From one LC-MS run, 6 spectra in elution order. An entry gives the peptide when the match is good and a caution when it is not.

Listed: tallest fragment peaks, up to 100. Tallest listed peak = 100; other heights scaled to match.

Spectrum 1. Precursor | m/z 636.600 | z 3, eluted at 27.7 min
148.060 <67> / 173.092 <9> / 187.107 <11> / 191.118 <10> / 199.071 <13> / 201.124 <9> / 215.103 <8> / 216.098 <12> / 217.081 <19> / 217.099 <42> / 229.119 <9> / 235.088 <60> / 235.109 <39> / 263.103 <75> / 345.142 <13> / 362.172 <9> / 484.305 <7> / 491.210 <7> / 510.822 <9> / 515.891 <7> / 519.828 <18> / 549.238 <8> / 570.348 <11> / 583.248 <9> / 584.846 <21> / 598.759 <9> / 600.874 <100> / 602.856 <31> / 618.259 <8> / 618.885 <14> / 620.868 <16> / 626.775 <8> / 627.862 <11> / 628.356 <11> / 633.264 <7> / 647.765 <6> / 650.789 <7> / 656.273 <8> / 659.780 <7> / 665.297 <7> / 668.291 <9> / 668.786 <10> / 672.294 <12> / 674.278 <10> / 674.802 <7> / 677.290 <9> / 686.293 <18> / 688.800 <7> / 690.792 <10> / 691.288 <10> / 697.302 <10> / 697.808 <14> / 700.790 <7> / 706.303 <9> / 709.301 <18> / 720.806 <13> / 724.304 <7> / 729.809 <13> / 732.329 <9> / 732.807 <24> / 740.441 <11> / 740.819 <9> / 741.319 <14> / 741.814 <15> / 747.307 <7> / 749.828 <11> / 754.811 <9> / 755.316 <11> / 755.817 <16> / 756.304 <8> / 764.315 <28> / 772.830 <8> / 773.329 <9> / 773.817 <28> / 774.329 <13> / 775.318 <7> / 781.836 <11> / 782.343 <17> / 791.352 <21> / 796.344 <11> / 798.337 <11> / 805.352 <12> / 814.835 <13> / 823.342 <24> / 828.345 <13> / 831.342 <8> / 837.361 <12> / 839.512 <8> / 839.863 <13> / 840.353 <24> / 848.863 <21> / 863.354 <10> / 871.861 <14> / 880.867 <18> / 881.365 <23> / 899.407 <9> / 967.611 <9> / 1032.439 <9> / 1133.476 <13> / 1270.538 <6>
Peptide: FDVEM[Oxidation]HTSRDHSSQSE (99%)
Explained intensity: 43% | Bonds covered: 12 of 15
Identified fragments:
148.060,y1
217.081,y2-H2O
235.088,y2
235.109,a2
263.103,b2
345.142,y3-H2O
362.172,b3
491.210,b4
549.238,y14 3+
626.775,y11-H2O 2+
656.273,y6-H2O
674.278,y6
677.290,b11-H2O 2+
686.293,b11 2+
700.790,y12-NH3 2+
709.301,y12 2+
720.806,b12-H2O 2+
729.809,b12 2+
741.814,y13-CH4SO 2+
764.315,b13-H2O 2+
773.329,b13 2+
773.817,y13 2+
775.318,b6
791.352,y14-CH4SO 2+
814.835,y14-NH3 2+
823.342,y14 2+
828.345,b14-H2O 2+
837.361,b14 2+
871.861,b15-H2O 2+
880.867,b15 2+
881.365,b15 2+ 13C
1032.439,y9
1133.476,y10
1270.538,y11

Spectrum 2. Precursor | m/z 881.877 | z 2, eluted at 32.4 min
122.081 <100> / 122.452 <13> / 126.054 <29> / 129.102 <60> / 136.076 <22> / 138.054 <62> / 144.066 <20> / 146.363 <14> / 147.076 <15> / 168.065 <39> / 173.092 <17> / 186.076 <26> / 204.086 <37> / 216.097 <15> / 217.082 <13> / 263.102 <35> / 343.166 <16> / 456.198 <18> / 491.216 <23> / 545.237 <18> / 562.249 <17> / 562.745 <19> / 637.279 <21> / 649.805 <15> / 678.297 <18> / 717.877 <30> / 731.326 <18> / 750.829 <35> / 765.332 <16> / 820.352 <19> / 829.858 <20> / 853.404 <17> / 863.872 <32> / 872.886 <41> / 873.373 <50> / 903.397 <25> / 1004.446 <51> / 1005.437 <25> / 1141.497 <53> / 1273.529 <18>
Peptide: FDVEMHTSRDHSSQS (99%)
Explained intensity: 40% | Bonds covered: 8 of 14
Identified fragments:
216.097,y2-H2O
217.082,y2-NH3
263.102,b2
491.216,b4
545.237,y5
562.249,y10-H2O 2+
562.745,y10-NH3 2+
678.297,b11 2+
750.829,y13 2+
765.332,b13 2+
820.352,b14-H2O 2+
872.886,precursor-H2O 2+
873.373,precursor-NH3 2+
903.397,y8
1004.446,y9
1141.497,y10

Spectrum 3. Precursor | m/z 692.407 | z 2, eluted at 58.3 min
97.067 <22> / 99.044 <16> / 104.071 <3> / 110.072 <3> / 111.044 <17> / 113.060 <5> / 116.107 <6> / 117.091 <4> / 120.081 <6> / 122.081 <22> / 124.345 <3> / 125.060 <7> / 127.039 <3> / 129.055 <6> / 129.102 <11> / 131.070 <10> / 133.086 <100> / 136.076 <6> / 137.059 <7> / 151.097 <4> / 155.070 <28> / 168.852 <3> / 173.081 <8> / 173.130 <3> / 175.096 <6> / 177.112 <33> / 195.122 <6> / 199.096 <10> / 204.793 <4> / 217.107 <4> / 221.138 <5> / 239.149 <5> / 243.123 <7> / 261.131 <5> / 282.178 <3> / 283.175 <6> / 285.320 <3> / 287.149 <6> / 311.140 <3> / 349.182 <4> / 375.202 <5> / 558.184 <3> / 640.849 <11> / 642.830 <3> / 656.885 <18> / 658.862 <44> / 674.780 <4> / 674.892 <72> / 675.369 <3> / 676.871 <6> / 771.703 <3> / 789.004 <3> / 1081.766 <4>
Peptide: no peptide assigned

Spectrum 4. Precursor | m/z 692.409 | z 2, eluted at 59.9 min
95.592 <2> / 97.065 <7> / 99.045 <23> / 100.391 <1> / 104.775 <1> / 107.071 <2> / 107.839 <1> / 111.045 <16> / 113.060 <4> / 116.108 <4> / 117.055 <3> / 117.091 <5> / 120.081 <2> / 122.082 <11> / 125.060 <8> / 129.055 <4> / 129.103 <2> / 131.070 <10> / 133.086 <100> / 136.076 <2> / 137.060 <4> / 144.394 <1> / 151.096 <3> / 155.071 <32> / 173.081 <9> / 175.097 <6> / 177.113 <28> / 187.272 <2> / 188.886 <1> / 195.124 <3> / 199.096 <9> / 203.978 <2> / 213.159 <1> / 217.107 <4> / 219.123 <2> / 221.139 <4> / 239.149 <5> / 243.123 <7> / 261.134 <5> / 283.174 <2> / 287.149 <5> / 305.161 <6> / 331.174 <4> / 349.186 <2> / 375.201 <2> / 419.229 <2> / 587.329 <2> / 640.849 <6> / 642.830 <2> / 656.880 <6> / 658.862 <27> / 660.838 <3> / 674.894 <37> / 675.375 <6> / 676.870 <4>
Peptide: none found

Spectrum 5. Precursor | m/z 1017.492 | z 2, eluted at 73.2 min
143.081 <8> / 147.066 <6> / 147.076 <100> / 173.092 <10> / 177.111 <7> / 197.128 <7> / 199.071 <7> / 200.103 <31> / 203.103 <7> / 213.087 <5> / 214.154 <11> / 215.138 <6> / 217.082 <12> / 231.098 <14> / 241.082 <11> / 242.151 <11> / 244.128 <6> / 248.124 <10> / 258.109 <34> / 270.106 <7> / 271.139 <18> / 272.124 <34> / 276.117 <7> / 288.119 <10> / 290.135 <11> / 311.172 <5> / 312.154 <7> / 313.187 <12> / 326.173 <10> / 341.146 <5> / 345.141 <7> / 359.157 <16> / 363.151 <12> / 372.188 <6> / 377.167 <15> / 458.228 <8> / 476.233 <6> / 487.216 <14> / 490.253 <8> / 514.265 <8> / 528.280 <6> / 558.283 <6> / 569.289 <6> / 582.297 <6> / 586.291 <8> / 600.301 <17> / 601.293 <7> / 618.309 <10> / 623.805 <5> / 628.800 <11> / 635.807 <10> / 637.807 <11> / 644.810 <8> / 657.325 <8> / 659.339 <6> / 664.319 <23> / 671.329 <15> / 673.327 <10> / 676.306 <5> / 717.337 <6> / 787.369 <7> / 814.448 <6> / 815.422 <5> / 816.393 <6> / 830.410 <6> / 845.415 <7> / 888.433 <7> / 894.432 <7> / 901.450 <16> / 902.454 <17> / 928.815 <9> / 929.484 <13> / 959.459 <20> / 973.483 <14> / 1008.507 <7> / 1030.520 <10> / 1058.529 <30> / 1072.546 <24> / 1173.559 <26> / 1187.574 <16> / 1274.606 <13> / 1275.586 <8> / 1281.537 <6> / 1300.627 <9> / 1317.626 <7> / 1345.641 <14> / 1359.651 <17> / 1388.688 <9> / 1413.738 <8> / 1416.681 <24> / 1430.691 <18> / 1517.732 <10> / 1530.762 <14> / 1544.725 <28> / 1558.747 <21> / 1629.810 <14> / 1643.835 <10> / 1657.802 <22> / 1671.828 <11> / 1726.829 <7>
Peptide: unidentified

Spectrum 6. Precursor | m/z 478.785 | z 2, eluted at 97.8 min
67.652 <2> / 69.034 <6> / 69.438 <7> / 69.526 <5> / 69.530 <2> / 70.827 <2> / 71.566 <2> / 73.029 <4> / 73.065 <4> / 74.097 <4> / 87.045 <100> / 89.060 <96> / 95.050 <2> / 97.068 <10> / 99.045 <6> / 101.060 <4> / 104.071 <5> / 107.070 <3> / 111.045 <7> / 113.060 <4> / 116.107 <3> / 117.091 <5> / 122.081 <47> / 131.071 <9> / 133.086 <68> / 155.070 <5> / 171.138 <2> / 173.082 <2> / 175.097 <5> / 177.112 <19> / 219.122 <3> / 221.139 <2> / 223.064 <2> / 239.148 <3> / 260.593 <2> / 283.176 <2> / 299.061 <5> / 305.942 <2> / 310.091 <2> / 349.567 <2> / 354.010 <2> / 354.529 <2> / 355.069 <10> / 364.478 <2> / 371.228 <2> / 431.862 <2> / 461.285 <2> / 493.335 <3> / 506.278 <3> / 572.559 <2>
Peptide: unknown

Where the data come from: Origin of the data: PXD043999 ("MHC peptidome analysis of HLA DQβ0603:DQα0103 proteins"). The sample comes from Homo sapiens. Sample details: material: EBV-transformed B cell line, HLA-DQ peptidome. Undigested sample; no protease applied. Which instrument and fragmentation? Q Exactive and HCD.